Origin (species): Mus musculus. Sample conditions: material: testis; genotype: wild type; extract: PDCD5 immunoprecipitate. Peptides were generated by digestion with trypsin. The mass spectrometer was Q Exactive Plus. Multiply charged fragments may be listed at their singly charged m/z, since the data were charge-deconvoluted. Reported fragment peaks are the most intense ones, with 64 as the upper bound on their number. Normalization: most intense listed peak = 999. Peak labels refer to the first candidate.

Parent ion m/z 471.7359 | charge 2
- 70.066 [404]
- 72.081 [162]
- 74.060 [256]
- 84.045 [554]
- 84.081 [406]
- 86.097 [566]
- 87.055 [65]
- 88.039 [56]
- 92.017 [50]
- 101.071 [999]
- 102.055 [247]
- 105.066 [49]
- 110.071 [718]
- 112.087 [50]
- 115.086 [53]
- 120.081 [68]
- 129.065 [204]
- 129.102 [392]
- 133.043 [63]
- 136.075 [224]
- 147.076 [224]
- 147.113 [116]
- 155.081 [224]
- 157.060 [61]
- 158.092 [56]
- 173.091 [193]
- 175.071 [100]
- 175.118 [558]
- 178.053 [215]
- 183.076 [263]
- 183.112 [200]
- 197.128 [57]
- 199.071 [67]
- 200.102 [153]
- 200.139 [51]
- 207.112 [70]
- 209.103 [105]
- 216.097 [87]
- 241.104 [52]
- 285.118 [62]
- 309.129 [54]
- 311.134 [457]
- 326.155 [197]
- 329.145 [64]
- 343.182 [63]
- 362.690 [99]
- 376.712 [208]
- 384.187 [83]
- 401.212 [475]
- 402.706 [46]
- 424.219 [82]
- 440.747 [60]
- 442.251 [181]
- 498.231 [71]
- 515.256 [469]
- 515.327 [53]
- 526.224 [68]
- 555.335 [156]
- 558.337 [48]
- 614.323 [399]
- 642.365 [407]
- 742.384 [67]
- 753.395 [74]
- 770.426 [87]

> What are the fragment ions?
  175.118 y1
  401.212 y3
  515.256 y4
  614.323 y5
  742.384 y6
  329.145 b3
  158.092 y1-NH3
  384.187 y3-NH3
  498.231 y4-NH3
  362.690 y6-H2O^2
  183.076 b2-H2O
  311.134 b3-H2O
  102.055 a1
  173.091 a2
  70.066 immonium P
  72.081 immonium V
  84.045 immonium E-H2O
  87.055 immonium N
  101.071 immonium Q
  112.087 immonium R-NH3

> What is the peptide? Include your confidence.
EAQVNPER (confidence 0.99)

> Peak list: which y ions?
y1, y3, y4, y5 and y6.

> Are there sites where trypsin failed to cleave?
Count: 0.

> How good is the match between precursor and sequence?
A theoretical m/z of 471.7356 puts the error at +0.6 ppm.

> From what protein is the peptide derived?
T-complex protein 1 subunit alpha (Tcp1, P11983), residues 473 to 480.